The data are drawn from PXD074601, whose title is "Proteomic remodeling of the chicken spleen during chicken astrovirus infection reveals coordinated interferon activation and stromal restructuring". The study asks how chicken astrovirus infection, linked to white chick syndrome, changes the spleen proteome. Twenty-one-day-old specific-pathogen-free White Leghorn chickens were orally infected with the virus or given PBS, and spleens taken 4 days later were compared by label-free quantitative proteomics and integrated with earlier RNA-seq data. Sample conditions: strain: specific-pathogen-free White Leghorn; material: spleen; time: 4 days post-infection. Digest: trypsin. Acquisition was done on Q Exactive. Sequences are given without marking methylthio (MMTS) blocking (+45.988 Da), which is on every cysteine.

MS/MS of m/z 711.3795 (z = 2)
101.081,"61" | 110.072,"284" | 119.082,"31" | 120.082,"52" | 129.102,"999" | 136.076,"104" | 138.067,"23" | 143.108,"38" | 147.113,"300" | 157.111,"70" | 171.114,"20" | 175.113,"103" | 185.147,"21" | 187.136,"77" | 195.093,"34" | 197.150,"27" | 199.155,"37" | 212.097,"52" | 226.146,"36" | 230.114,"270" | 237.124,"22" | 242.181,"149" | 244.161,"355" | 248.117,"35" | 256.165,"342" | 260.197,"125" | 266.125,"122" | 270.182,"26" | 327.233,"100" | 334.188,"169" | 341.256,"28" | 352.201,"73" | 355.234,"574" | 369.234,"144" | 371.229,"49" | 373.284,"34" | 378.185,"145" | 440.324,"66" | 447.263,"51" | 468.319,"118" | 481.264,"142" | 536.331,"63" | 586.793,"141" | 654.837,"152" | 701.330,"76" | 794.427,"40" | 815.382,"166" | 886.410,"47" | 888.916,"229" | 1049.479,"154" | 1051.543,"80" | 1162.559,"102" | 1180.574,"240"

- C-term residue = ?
  Lysine, i.e. K.

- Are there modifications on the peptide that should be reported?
  None.

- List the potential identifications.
  LKEEQEEYIIK
Est. probability: 99%

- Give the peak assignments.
  129.102 [y1-H2O], 136.076 [Imm-Y], 147.113 [y1], 260.197 [y2], 371.229 [b3], 373.284 [y3], 654.837 [y10++], 794.427 [y6], 886.410 [b7], 1049.479 [b8], 1051.543 [y8], 1162.559 [b9], 1180.574 [y9]